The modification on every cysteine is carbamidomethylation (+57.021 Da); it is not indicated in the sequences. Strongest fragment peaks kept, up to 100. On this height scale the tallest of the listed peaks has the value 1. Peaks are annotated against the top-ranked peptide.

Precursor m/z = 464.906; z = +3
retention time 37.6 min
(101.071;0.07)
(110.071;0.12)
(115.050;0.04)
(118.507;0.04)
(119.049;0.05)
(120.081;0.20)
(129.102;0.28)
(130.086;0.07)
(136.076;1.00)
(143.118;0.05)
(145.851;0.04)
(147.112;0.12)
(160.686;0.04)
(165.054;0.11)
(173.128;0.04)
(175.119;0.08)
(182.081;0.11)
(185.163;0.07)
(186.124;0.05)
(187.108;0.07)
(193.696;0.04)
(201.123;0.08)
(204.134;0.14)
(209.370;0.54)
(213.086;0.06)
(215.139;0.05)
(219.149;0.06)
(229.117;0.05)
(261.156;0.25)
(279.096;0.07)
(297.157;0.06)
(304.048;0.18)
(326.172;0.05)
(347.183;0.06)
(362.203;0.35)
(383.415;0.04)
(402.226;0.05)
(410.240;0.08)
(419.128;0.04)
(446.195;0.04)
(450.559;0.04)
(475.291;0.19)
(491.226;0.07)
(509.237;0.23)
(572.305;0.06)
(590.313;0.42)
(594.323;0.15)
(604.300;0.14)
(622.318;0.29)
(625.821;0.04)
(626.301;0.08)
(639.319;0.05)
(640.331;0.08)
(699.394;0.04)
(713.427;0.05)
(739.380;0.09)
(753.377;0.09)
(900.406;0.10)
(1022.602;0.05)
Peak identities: GG internal (115.050) | y1-H2O (129.102) | y1-NH3 (130.086) | Imm-Y (136.076) | y1 (147.112) | y2-H2O (186.124) | y2-NH3 (187.108) | DL-CO internal (201.123) | y2 (204.134) | PD internal (213.086) | LT internal (215.139) | DL internal (229.117) | y3 (261.156) | YD internal (279.096) | b3-H2O (297.157) | PDL internal (326.172) | y4 (362.203) | y5 (475.291) | b5-H2O (509.237) | y6-H2O (572.305) | y6 (590.313) | b6-H2O (622.318) | b6 (640.331) | y7 (753.377) | b8-H2O (900.406)
Candidates, best first:
* EGKPDLYDLTGGK 99%
Molecular formula: C61H97N15O22
Calculated monoisotopic mass: 1391.6933 Da
Protein: Micronemal protein 4 (MIC4, Q9XZH7)
Location: 119-131
Protein's organism: Toxoplasma gondii
Precursor neutral mass: 1391.696 Da
Stretches of unproven order: E1-L6

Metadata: Sample species: Toxoplasma gondii. Digestion was done with trypsin. Instrument used: Q Exactive HF.